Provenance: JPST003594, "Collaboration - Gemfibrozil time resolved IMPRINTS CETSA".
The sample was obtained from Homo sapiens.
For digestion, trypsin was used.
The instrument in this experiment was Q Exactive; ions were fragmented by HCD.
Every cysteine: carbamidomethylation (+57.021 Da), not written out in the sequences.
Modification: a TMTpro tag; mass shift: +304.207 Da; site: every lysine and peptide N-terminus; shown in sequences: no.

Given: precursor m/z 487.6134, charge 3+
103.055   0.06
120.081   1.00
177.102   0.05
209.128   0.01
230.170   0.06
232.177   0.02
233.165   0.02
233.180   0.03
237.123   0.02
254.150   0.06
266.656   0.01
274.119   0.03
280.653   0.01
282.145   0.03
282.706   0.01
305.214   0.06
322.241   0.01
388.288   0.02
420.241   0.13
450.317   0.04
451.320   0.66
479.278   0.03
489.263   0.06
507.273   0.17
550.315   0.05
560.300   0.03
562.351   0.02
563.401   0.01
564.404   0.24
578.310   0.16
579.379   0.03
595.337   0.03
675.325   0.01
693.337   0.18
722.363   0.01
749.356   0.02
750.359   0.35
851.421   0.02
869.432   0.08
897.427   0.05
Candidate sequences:
1) DSADGFLK 0.99
Error: +1.1 ppm
Share of listed intensity explained: 84%
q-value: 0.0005
Protein: Serotransferrin (TF, Q29443)
Species: Bos taurus
Observed mass: 1459.818 Da
Annotation:
451.320: y1
564.404: y2
282.706: y2²⁺
420.241: b1
507.273: b2
578.310: b3
693.337: b4
750.359: b5
897.427: b6
489.263: b2-H2O
560.300: b3-H2O
675.325: b4-H2O
479.278: a2
550.315: a3
722.363: a5
869.432: a6
120.081: Imm-F
305.214: intact tag